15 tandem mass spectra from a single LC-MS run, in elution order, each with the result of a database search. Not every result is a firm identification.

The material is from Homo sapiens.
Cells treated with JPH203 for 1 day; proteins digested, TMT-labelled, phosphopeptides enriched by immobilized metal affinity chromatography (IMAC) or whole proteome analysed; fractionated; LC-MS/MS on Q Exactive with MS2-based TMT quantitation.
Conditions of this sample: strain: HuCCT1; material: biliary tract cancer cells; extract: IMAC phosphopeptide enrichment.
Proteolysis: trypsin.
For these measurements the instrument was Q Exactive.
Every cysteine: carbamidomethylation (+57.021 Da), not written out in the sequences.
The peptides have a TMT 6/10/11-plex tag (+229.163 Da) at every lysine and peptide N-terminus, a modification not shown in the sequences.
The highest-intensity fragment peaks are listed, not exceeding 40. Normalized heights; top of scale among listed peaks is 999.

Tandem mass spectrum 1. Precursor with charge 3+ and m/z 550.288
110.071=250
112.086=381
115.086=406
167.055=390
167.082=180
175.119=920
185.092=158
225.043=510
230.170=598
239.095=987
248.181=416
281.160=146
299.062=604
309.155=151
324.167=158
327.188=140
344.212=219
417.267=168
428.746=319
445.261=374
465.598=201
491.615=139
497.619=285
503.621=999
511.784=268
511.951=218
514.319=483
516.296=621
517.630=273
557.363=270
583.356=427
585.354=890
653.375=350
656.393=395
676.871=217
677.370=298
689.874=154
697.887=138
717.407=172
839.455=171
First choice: NTAPSRPS(ph)PTRR
Estimated confidence: fair, 65%
Other candidates: NTAPSRPSPT(ph)RR - speculative, 30%
Positional isomers that this scan does not fully resolve.
Source protein: Nuclear receptor coactivator 5 (NCOA5, Q9HCD5)
Location: 2-13
Organism: Homo sapiens
Peak identities for the first candidate: R-NH3 immonium at 112.086 | y1 at 175.119 | cleaved tag at 230.170 | b1 at 344.212 | a2 at 417.267 | b6++ at 428.746 | b2 at 445.261 | b8-H3PO4++ at 511.784 | b3 at 516.296 | precursor-H3PO4+++ at 517.630 | b6-NH3 at 839.455

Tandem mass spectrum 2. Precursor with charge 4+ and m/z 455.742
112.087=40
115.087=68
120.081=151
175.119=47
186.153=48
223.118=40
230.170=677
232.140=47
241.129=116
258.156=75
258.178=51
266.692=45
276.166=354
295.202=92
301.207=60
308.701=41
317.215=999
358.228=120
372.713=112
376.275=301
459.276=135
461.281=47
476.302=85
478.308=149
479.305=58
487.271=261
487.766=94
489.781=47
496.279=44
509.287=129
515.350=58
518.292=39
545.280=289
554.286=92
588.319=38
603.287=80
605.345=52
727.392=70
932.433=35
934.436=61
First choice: AGETRFT(ph)DTRK
Estimated confidence: firm, 99%
Other candidates: nothing close
PTMs: phosphorylation on T7
Source protein: Elongation factor 2 (EEF2, P13639)
Location: 51-61
Organism: Homo sapiens
Peak identities: R-NH3 immonium at 112.087 | F immonium at 120.081 | cleaved tag at 230.170 | TR internal at 258.156 | y2-NH3++ at 258.178 | y2++ at 266.692 | b1 at 301.207 | y3-NH3++ at 308.701 | y3++ at 317.215 | b2 at 358.228 | b5++ at 372.713 | y1 at 376.275 | a3 at 459.276 | b3 at 487.271 | b7-H3PO4++ at 487.766 | y6-H3PO4++ at 489.781 | y2-NH3 at 515.350 | b8-H3PO4++ at 545.280 | b4 at 588.319 | b5-NH3 at 727.392

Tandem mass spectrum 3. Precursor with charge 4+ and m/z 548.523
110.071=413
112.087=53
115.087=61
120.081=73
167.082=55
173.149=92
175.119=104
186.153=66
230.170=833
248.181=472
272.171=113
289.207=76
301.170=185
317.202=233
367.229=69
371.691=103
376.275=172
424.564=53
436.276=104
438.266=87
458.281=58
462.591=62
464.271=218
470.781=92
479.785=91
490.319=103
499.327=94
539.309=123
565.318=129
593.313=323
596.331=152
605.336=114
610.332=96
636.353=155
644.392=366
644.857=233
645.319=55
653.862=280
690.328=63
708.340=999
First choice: SFEDPPNHARS(ph)PGNK
Estimated confidence: firm, 99%
Other candidates: nothing close
PTMs: phosphorylation on S11
Source protein: DNA (cytosine-5)-methyltransferase 1 (DNMT1, P26358)
Location: 1095-1109
Organism: Homo sapiens
Peak identities: H immonium at 110.071 | R-NH3 immonium at 112.087 | F immonium at 120.081 | cleaved tag at 230.170 | a1 at 289.207 | b1 at 317.202 | y1 at 376.275 | a2 at 436.276 | b2 at 464.271 | y7-H3PO4++ at 470.781 | y2 at 490.319 | y8-H3PO4++ at 539.309 | a3 at 565.318 | b3 at 593.313 | y9-H3PO4++ at 596.331 | y4 at 644.392 | y10-H3PO4++ at 644.857 | y9++ at 645.319 | b4-H2O at 690.328 | b4 at 708.340

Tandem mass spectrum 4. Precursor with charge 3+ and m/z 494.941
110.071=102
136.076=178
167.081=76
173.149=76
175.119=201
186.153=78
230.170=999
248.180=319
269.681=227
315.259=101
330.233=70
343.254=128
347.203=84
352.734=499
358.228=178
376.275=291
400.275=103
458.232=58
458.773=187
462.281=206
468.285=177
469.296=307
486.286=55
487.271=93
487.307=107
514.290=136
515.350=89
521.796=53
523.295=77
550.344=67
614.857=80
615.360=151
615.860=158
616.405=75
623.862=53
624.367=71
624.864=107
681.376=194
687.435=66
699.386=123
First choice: LGS(ph)PDATRK
Estimated confidence: firm, 99%
Other candidates: nothing close
PTMs: phosphorylation on S3
Source protein: Regulator of G-protein signaling 14 (RGS14, O43566)
Location: 201-209
Organism: Homo sapiens
Peak identities: cleaved tag at 230.170 | a1 at 315.259 | b1 at 343.254 | y4++ at 352.734 | y1 at 376.275 | b2 at 400.275 | y6++ at 458.773 | precursor-H3PO4+++ at 462.281 | b3-H3PO4 at 469.296 | y2-NH3 at 515.350 | y8-H3PO4++ at 521.796 | b5-H3PO4 at 681.376 | y4-NH3 at 687.435

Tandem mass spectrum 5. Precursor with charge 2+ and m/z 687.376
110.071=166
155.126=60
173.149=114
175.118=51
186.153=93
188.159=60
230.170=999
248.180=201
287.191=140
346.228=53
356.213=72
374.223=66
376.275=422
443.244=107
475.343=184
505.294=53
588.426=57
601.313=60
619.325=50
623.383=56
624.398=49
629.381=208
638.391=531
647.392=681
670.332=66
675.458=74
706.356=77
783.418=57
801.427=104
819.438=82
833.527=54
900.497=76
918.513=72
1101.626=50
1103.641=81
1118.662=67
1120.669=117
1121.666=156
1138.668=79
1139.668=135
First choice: GSS(ph)SASIVK
Estimated confidence: good, 90%
Other candidates: GS(ph)SSASIVK - speculative, 5%
Positional isomers that this scan does not fully resolve.
PTMs: phosphorylation on S3
Source protein: Desmoglein-2 (DSG2, Q14126)
Location: 698-706
Organism: Homo sapiens
Peak identities for the first candidate: cleaved tag at 230.170 | b1 at 287.191 | a2 at 346.228 | b2-H2O at 356.213 | b2 at 374.223 | y1 at 376.275 | b3-H3PO4 at 443.244 | y2 at 475.343 | y3 at 588.426 | b5-H3PO4 at 601.313 | precursor-H3PO4++ at 638.391 | y4 at 675.458 | b7-H3PO4 at 801.427 | y6 at 833.527 | b8-H3PO4 at 900.497

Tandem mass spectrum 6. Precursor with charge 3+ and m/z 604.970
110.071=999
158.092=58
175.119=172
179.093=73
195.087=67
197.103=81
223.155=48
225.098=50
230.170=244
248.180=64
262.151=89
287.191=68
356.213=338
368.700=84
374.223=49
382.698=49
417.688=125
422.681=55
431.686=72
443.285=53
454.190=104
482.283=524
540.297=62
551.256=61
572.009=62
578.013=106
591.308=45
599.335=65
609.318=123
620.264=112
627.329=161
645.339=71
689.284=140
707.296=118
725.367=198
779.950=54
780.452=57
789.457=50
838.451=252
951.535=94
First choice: GS(ph)PSSHLLGADHGLR
Estimated confidence: good, 95%
Other candidates: nothing close
PTMs: phosphorylation on S2
Source protein: Pre-mRNA-processing factor 40 homolog B (PRPF40B, Q6NWY9)
Location: 763-777
Organism: Homo sapiens
Peak identities: H immonium at 110.071 | y1-NH3 at 158.092 | y1 at 175.119 | HG internal at 195.087 | SH-CO internal at 197.103 | SH internal at 225.098 | cleaved tag at 230.170 | b1 at 287.191 | b2-H3PO4 at 356.213 | b6-H3PO4++ at 382.698 | b6-H2O++ at 422.681 | b6++ at 431.686 | b2 at 454.190 | y4 at 482.283 | b4-H3PO4 at 540.297 | b4-H2O at 620.264 | b5-H3PO4 at 627.329 | b5-H2O at 707.296 | y7 at 725.367 | y8 at 838.451 | y9 at 951.535

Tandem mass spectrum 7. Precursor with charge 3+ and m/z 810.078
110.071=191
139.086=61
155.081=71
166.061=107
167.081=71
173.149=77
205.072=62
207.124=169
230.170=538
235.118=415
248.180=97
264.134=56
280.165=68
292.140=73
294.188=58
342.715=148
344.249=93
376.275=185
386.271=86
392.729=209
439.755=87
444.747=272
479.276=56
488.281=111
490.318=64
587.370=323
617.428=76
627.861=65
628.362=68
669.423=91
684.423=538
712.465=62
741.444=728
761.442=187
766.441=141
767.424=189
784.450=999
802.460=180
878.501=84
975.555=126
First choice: RTLS(ph)DPPS(ph)PLPHGPPNK
Estimated confidence: good, 85%
Other candidates: RT(ph)LSDPPS(ph)PLPHGPPNK - speculative, 15%
Positional isomers that this scan does not fully resolve.
PTMs: phosphorylation on S4 and phosphorylation on S8
Source protein: Arf-GAP with SH3 domain, ANK repeat and PH domain-containing protein 1 (ASAP1, Q9ULH1)
Location: 836-852
Organism: Homo sapiens
Peak identities for the first candidate: H immonium at 110.071 | GP internal at 155.081 | PH-CO internal at 207.124 | cleaved tag at 230.170 | PH internal at 235.118 | PHG internal at 292.140 | y3++ at 294.188 | y4++ at 342.715 | y1 at 376.275 | b1 at 386.271 | b5-H3PO4++ at 392.729 | y6++ at 439.755 | y7++ at 488.281 | y2 at 490.318 | y3 at 587.370 | y10-H3PO4++ at 627.861 | y10-H3PO4++ iso1 at 628.362 | b4-H3PO4 at 669.423 | y4 at 684.423 | y5 at 741.444 | b5-H3PO4 at 784.450 | y6 at 878.501 | y7 at 975.555

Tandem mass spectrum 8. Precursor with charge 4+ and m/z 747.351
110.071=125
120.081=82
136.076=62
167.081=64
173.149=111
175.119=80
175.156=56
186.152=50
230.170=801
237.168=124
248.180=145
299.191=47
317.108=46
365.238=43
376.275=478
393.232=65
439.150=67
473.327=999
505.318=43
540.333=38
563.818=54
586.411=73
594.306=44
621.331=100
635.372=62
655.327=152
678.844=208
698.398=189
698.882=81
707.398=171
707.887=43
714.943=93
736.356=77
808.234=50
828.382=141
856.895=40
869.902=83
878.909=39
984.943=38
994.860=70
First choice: YFDNKDDDS(ph)DTETSNDLPK
Estimated confidence: fair, 75%
Other candidates: YFDNKDDDSDTETS(ph)NDLPK - speculative, 10%; YFDNKDDDSDT(ph)ETSNDLPK - speculative, 5%; YFDNKDDDSDTET(ph)SNDLPK - speculative, 5%
Positional isomers that this scan does not fully resolve.
Source protein: Zinc finger protein 639 (ZNF639, Q9UID6)
Location: 52-70
Organism: Homo sapiens
Peak identities for the first candidate: F immonium at 120.081 | Y immonium at 136.076 | cleaved tag at 230.170 | y2++ at 237.168 | SND internal at 317.108 | a1 at 365.238 | y1 at 376.275 | b1 at 393.232 | y2 at 473.327 | b5++ at 563.818 | y3 at 586.411 | b6++ at 621.331 | b3 at 655.327 | b7++ at 678.844 | b8++ at 736.356 | b10-H3PO4++ at 828.382 | b11-H3PO4++ at 878.909

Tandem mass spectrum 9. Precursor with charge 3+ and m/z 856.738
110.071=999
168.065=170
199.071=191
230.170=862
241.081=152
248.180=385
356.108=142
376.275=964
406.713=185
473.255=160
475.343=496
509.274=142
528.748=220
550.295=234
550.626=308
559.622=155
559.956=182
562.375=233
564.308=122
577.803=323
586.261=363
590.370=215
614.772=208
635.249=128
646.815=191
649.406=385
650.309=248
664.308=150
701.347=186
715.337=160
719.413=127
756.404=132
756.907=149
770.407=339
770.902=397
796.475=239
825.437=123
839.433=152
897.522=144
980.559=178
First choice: AGDRNS(ph)EDDGVVM(ox)TFSSVK
Estimated confidence: firm, 99%
Other candidates: nothing close
PTMs: phosphorylation on S6 and oxidation on M13
Source protein: Protein AATF (AATF, Q9NY61)
Location: 198-216
Organism: Homo sapiens
Peak identities: cleaved tag at 230.170 | y1 at 376.275 | b6-H3PO4++ at 406.713 | b3 at 473.255 | y2 at 475.343 | b8-H3PO4++ at 528.748 | y3 at 562.375 | b9-H3PO4++ at 586.261 | b10-H3PO4++ at 614.772 | b9++ at 635.249 | y4 at 649.406 | b11-H3PO4++ at 664.308 | y5 at 796.475 | y6 at 897.522 | y7-CH4SO at 980.559

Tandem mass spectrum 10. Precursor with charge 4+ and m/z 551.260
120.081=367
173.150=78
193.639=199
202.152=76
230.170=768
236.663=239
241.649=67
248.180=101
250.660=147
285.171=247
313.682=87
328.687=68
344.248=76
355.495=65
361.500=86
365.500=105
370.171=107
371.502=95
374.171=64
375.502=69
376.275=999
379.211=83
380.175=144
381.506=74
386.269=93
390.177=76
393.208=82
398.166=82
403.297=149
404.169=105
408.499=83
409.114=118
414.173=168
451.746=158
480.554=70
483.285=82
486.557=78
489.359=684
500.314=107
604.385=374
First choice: RNWRPY(ph)CGM(ox)LS(ph)K
Estimated confidence: good, 90%
Other candidates: nothing close
PTMs: phosphorylation on Y6, oxidation on M9 and phosphorylation on S11
Source protein: Exosome complex exonuclease RRP44 (DIS3, Q9Y2L1)
Location: 351-362
Organism: Homo sapiens
Peak identities: b1++ at 193.639 | cleaved tag at 230.170 | b2++ at 250.660 | y1 at 376.275 | b1 at 386.269 | b2-NH3 at 483.285 | b2 at 500.314

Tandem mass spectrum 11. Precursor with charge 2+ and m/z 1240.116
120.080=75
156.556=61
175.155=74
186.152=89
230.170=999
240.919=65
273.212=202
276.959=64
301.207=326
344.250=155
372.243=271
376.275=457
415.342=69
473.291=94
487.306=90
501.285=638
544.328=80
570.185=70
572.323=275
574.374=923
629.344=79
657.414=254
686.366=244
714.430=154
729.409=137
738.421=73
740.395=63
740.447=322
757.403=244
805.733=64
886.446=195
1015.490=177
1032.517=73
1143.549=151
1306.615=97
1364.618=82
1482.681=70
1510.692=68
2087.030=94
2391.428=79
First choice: AAEAGGAEEQYGFLTT(ph)PTK
Estimated confidence: firm, 98%
Other candidates: nothing close
PTMs: phosphorylation on T16
Source protein: Microtubule-associated protein 1B (MAP1B, P46821)
Location: 1052-1070
Organism: Homo sapiens
Peak identities: F immonium at 120.080 | cleaved tag at 230.170 | a1 at 273.212 | b1 at 301.207 | a2 at 344.250 | b2 at 372.243 | y1 at 376.275 | a3 at 473.291 | b3 at 501.285 | a4 at 544.328 | b4 at 572.323 | y3 at 574.374 | b5 at 629.344 | y4-H3PO4 at 657.414 | b6 at 686.366 | a7 at 729.409 | b7 at 757.403 | b8 at 886.446 | b9 at 1015.490 | b10 at 1143.549 | b11 at 1306.615 | b13 at 1510.692

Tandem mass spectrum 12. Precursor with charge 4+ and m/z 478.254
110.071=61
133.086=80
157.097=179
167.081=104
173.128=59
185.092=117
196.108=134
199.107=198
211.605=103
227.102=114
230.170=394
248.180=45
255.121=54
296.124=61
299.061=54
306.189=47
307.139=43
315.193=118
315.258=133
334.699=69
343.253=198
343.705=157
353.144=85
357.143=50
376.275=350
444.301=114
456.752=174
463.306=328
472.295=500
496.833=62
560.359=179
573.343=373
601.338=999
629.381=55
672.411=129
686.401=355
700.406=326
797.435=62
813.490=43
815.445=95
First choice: IEEVLSPEGS(ph)PSK
Estimated confidence: firm, 99%
Other candidates: nothing close
PTMs: phosphorylation on S10
Source protein: Gamma-adducin (ADD3, Q9UEY8)
Location: 668-680
Organism: Homo sapiens
Peak identities: SP-CO internal at 157.097 | SP-H2O internal at 167.081 | SP internal at 185.092 | PE-CO internal at 199.107 | PE internal at 227.102 | cleaved tag at 230.170 | y4-H3PO4++ at 315.193 | a1 at 315.258 | b1 at 343.253 | y5-H3PO4++ at 343.705 | y1 at 376.275 | a2 at 444.301 | y7-H3PO4++ at 456.752 | y2 at 463.306 | b2 at 472.295 | y3 at 560.359 | a3 at 573.343 | b3 at 601.338 | y4-H3PO4 at 629.381 | a4 at 672.411 | y5-H3PO4 at 686.401 | b4 at 700.406 | b5 at 813.490 | y6-H3PO4 at 815.445

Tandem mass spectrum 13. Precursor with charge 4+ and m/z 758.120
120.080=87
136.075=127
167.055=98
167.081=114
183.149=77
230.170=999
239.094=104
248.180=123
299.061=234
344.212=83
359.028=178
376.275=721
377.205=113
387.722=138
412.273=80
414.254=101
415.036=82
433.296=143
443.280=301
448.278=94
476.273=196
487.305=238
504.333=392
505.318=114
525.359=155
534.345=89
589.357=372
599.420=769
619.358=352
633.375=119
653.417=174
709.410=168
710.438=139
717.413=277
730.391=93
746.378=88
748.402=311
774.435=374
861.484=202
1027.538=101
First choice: M(ox)VIQGPSS(ph)PQGEAM(ox)VTDVLEDQK
Estimated confidence: fair, 75%
Other candidates: M(ox)VIQGPS(ph)SPQGEAM(ox)VTDVLEDQK - speculative, 20%; M(ox)VIQGPSSPQGEAM(ox)VT(ph)DVLEDQK - speculative, 5%
Positional isomers that this scan does not fully resolve.
Source protein: TP53-binding protein 1 (TP53BP1, Q12888)
Location: 1107-1129
Organism: Homo sapiens
Peak identities for the first candidate: cleaved tag at 230.170 | y1 at 376.275 | b1 at 377.205 | b2-CH4SO at 412.273 | a2 at 448.278 | b2 at 476.273 | y2-NH3 at 487.305 | y2 at 504.333 | b3-CH4SO at 525.359 | b3 at 589.357 | y3 at 619.358 | b4-CH4SO at 653.417 | b5-CH4SO at 710.438 | b4 at 717.413 | y4-H2O at 730.391 | y4 at 748.402 | b5 at 774.435 | y5 at 861.484 | b8-H3PO4 at 1027.538

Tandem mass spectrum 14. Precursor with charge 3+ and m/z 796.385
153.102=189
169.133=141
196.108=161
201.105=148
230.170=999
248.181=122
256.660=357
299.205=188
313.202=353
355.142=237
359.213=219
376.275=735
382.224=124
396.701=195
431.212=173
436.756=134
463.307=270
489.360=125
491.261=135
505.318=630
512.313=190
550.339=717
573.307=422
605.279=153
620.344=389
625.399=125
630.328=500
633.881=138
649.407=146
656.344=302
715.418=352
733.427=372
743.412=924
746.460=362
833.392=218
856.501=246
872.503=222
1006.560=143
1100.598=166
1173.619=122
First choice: RGS(ph)IS(ph)SMSSVSSVLDEK
Estimated confidence: fair, 80%
Other candidates: RGS(ph)ISSMS(ph)SVSSVLDEK - speculative, 5%; RGS(ph)ISS(ph)MSSVSSVLDEK - speculative, 5%
Positional isomers that this scan does not fully resolve.
Source protein: Rabenosyn-5 (RBSN, Q9H1K0)
Location: 228-244
Organism: Homo sapiens
Peak identities for the first candidate: cleaved tag at 230.170 | b3-H3PO4++ at 256.660 | b4-H3PO4++ at 313.202 | y1 at 376.275 | b5-H3PO4++ at 396.701 | y2 at 505.318 | b3-H3PO4 at 512.313 | y3 at 620.344 | b4-H3PO4 at 625.399 | y4-H2O at 715.418 | y4 at 733.427 | y7 at 1006.560

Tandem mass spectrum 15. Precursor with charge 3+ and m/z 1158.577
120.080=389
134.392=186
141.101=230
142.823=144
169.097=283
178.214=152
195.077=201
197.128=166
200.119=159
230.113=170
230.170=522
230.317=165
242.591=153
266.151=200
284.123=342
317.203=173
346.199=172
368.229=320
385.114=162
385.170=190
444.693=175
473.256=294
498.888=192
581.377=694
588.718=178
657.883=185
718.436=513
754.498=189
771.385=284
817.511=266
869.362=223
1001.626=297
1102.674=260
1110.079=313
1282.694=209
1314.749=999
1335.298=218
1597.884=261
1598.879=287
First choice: SSS(ph)SQTLTQFDSNIAPADPDTAIVHPVPIR
Estimated confidence: tentative, 40%
Other candidates: SSSS(ph)QTLTQFDSNIAPADPDTAIVHPVPIR - speculative, 20%; SS(ph)SSQTLTQFDSNIAPADPDTAIVHPVPIR - speculative, 20%
Positional isomers that this scan does not fully resolve.
Source protein: RalBP1-associated Eps domain-containing protein 1 (REPS1, Q96D71)
Location: 428-457
Organism: Homo sapiens
Peak identities for the first candidate: F immonium at 120.080 | AP-CO internal at 141.101 | AP internal at 169.097 | PV internal at 197.128 | QT internal at 230.113 | cleaved tag at 230.170 | PAD internal at 284.123 | b1 at 317.203 | y3-NH3 at 368.229 | PDTA internal at 385.170 | b3-H3PO4 at 473.256 | y5 at 581.377 | y12++ at 657.883 | y6 at 718.436 | y7 at 817.511 | b6-H2O at 869.362 | y9 at 1001.626 | y10 at 1102.674 | y12 at 1314.749 | y15 at 1597.884 | y15 iso1 at 1598.879